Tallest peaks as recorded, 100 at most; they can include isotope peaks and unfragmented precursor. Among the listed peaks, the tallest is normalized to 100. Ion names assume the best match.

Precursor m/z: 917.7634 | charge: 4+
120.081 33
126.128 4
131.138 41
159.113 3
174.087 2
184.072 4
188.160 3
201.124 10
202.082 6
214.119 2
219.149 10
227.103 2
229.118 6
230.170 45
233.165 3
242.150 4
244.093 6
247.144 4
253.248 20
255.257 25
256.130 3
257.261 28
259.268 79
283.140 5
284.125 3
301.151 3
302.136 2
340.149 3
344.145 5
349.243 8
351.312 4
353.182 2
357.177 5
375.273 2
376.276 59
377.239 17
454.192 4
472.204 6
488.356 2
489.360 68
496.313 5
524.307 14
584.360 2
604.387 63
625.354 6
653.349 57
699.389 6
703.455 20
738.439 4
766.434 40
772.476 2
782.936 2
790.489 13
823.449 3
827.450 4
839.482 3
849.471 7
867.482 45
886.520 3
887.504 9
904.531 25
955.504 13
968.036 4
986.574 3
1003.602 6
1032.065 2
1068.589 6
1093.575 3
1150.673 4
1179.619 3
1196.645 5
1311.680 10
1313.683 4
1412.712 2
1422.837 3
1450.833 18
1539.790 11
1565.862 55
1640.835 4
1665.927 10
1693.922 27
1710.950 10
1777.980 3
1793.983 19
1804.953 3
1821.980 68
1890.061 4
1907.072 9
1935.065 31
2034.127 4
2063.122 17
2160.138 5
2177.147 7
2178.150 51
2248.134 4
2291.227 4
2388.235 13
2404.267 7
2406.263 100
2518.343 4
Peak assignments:
* 120.081 = immonium F
* 126.128 = tag reporter
* 131.138 = tag reporter
* 174.087 = int. NS-CO
* 184.072 = int. NS-H2O
* 201.124 = int. DL-CO
* 202.082 = int. NS
* 214.119 = int. VN
* 219.149 = int. FV-CO
* 227.103 = int. PE
* 229.118 = int. DL
* 230.170 = cleaved tag
* 242.150 = int. QL
* 244.093 = int. QD
* 247.144 = int. FV
* 283.140 = int. VNS-H2O
* 284.125 = int. SVD-H2O
* 301.151 = int. VNS
* 302.136 = int. SVD
* 344.145 = int. DLD
* 349.243 = a1
* 357.177 = int. LQD
* 376.276 = y1
* 377.239 = b1
* 472.204 = int. QDLD
* 489.360 = y2
* 496.313 = a2
* 524.307 = b2
* 584.360 = int. PEK[TMT6plex]
* 604.387 = y3
* 625.354 = a3
* 653.349 = b3
* 703.455 = y4
* 738.439 = a4
* 766.434 = b4
* 772.476 = y5-H2O
* 782.936 = b9++
* 790.489 = y5
* 839.482 = a5
* 849.471 = b5-H2O
* 867.482 = b5
* 886.520 = y6-H2O
* 887.504 = y6-NH3
* 904.531 = y6
* 986.574 = y7-NH3
* 1003.602 = y7
* 1093.575 = b7
* 1150.673 = y8
* 1422.837 = a8
* 1450.833 = b8
* 2160.138 = b14-NH3
* 2177.147 = b14
* 2388.235 = b16-NH3
* 2518.343 = b17
Putative IDs:
1. [TMT6plex]-FFELTPEK[TMT6plex]NQQLQDLDLFVNSVDLK[TMT6plex] | 50%
2. [TMT6plex]-FFEITPEK[TMT6plex]NQQLQDLDIFVNSVDIK[TMT6plex] | 50%

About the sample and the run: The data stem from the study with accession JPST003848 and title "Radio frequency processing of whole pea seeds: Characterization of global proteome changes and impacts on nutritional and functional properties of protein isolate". Sample origin: Lathyrus oleraceus subsp. oleraceus. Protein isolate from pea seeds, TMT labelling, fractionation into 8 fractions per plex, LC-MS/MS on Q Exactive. Sample conditions: material: seed protein isolate. The protease used was trypsin. The measurements were made on Q Exactive.